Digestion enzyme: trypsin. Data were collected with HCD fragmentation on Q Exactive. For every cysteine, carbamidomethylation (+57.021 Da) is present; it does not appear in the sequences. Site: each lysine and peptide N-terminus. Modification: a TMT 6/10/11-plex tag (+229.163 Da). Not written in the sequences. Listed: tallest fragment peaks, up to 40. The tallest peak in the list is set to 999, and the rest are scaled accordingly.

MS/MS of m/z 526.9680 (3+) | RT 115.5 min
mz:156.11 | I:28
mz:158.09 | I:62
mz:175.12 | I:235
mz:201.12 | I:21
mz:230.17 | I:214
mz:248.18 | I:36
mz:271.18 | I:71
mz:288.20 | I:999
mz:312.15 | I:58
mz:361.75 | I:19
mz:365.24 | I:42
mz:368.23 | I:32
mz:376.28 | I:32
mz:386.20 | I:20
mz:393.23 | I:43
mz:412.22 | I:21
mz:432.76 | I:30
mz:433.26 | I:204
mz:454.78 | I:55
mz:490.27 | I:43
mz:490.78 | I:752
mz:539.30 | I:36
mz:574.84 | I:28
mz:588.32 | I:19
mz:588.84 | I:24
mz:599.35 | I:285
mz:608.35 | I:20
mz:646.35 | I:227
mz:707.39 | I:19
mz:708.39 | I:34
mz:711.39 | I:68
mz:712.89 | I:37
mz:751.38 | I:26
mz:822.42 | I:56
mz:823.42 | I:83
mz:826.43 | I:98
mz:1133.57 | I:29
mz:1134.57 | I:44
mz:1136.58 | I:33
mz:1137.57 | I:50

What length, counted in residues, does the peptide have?
Residue count: 9.

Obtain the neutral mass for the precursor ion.
Multiplying (m/z − 1.00728) by 3 gives a neutral mass of 1577.882 Da.

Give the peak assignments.
175.12  y1 +R
288.20  y2 +L
599.35  y5 +PVD
393.23  b1 +Y
433.26  b3²⁺ +KD
490.78  b4²⁺ +D
539.30  b5²⁺ +P
588.84  b6²⁺ +V
646.35  b7²⁺ +D
158.09  y1-NH3
271.18  y2-NH3
386.20  y3-NH3
365.24  a1
312.15  DPV internal
588.32  KDD internal
230.17  cleaved tag

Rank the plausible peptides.
1. YKDDPVDLR | very strong

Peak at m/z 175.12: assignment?
Ion y1 is the peak at m/z 175.12: the last residue (R), charge 1+.